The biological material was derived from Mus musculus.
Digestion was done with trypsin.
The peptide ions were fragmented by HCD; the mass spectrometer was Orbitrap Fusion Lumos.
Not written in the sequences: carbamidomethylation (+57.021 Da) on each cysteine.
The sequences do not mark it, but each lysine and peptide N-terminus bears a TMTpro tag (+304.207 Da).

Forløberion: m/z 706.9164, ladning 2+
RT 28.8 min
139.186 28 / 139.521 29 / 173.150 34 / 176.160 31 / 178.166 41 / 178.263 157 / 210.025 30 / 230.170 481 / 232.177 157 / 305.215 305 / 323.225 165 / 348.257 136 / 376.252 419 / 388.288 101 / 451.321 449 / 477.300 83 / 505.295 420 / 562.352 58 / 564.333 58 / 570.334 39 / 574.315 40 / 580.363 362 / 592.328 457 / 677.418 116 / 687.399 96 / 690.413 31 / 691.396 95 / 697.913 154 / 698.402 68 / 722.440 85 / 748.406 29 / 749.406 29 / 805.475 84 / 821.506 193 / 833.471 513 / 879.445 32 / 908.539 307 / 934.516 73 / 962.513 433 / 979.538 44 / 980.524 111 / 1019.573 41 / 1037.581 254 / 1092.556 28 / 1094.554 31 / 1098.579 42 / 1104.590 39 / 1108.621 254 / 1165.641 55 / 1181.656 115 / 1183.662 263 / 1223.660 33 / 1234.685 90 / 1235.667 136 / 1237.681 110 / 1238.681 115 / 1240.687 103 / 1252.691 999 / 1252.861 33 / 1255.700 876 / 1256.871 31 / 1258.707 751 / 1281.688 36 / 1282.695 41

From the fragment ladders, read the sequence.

The precursor, m/z 706.9164 with charge state 2+, has neutral mass 1411.818 Da.

Stepping through the y ions from the C-terminus, beginning from water plus a proton (19.018):
y1 451.321: +432.303 = K(+304.21)
y2 580.363: +129.042 = E
y4 821.506: +241.143 = a gap that fits L/I + Q (order open)
y5 908.539: +87.033 = S
y6 1037.581: +129.042 = E
Taking the last y ion from MH+ leaves 375.24 = A with the terminal +304.21

b ions read from the N-terminal end; the starting point is a proton (1.007):
b1 376.252: +375.245 = A with the terminal +304.21
b2 505.295: +129.043 = E
b3 592.328: +87.033 = S
b5 833.471: +241.143 = a gap that fits L/I + Q (order open)
b6 962.513: +129.042 = E
Mass difference, last b ion to MH+ minus H2O: 432.30 = K(+304.21)

Combined: AES[241.143]EK. These steps give only the mass of each gap.

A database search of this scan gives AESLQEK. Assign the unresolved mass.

LQ weighs 241.143, for the gap of 241.143.
Its calculated mass is 1411.817 Da, and the precursor gives 1411.818.

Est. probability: 0.99
Fragment matches:
- y1, 451.321
- y2, 580.363
- y4, 821.506
- y5, 908.539
- y6, 1037.581
- b1, 376.252
- b2, 505.295
- b3, 592.328
- b5, 833.471
- b6, 962.513
- y2-18, 562.352
- y3-18, 690.413
- y3-17, 691.396
- y6-18, 1019.573
- b3-18, 574.315
- b4-18, 687.399
- a1, 348.257
- a2, 477.300
- a3, 564.333
- a5, 805.475
- a6, 934.516
- precursor-18^2+, 697.913
- precursor-17^2+, 698.402
- tag ion, 305.215